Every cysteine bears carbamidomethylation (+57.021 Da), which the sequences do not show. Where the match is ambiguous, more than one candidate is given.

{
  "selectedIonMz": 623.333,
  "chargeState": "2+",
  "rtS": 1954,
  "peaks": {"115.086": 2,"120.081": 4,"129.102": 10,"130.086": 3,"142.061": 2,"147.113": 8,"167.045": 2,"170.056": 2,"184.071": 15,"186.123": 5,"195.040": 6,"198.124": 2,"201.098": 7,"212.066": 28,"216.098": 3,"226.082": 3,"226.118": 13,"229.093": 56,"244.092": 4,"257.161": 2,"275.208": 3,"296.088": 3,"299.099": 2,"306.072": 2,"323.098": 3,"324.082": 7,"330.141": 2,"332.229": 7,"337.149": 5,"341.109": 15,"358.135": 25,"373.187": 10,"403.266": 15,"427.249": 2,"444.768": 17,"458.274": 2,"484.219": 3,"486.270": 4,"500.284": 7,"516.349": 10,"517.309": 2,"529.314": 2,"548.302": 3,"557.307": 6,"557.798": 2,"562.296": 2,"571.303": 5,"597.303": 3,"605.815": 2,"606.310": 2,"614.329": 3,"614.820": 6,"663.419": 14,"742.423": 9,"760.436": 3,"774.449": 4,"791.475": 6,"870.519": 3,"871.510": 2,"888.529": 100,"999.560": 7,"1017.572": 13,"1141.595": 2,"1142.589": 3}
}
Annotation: 147.113 (y1 +K) | 275.208 (y2 +K) | 332.229 (y3 +G) | 403.266 (y4 +A) | 516.349 (y5 +L) | 663.419 (y6 +F) | 791.475 (y7 +Q) | 888.529 (y8 +P) | 444.768 (y8 2+) | 1017.572 (y9 +E) | 229.093 (b2 +NN) | 358.135 (b3 +E) | 129.102 (y1-H2O) | 130.086 (y1-NH3) | 774.449 (y7-NH3) | 871.510 (y8-NH3) | 999.560 (y9-H2O) | 500.284 (y9-H2O 2+) | 557.307 (y10-H2O 2+) | 557.798 (y10-NH3 2+) | 212.066 (b2-NH3) | 341.109 (b3-NH3) | 201.098 (a2) | 330.141 (a3) | 614.329 (p-H2O 2+) | 614.820 (p-NH3 2+) | 186.123 (int. GK) | 198.124 (int. PQ-CO) | 216.098 (int. NE-CO) | 226.082 (int. NE-H2O) | 226.118 (int. PQ) | 244.092 (int. NE) | 257.161 (int. AGK) | 373.187 (int. PQF) | 486.270 (int. PQFL) | 120.081 (immonium F)
Rank 1: NNEPQFLAGKK
Certainty: secure
Chemical formula: C55H88N16O17
Monoisotopic mass: 1244.6513 Da
Neutral mass: 1244.651 Da
Residues the ladder does not order: none

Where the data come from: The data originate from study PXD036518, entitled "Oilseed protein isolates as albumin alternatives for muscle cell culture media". Sample conditions: organism: Brassica napus; material: rapeseed protein isolate; extract: alkaline extraction, acid precipitation, soluble at pH 7.2, ultrafiltration 3 kDa. Peptides were produced with trypsin as the protease. MS/MS on Orbitrap Exploris 480, fragmentation by HCD.